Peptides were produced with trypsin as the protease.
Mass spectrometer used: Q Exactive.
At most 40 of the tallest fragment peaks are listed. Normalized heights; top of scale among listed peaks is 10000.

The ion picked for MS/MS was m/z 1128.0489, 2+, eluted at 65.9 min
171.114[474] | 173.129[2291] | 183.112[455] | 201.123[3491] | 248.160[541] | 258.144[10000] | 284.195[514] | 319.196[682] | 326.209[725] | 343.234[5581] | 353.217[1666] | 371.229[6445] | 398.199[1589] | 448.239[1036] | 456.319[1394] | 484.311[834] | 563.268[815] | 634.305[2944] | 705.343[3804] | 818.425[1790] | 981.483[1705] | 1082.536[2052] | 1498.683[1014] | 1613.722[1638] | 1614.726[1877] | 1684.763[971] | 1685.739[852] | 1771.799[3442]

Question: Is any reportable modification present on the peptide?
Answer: None.

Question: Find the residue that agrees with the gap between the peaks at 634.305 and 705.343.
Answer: Taking the difference yields 71.038, in agreement with alanine (A), residue mass 71.037.

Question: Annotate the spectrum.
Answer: y2+ = 248.160; y3+ = 319.196; y4+ = 448.239; y5+ = 563.268; y6+ = 634.305; y7+ = 705.343; y8+ = 818.425; y9+ = 981.483; y10+ = 1082.536; y14+ = 1498.683; y15+ = 1613.722; y16+ = 1684.763; y17+ = 1771.799; b2+ = 201.123; b3+ = 258.144; b4+ = 371.229; b5+ = 484.311; b2-H2O+ = 183.112; b4-H2O+ = 353.217; a2+ = 173.129; a4+ = 343.234; a5+ = 456.319; internal LG = 171.114; internal LGL = 284.195; y15+ M+1 = 1614.726

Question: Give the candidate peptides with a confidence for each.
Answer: SLGLISADSDDVTYIAADEATK, probability 0.99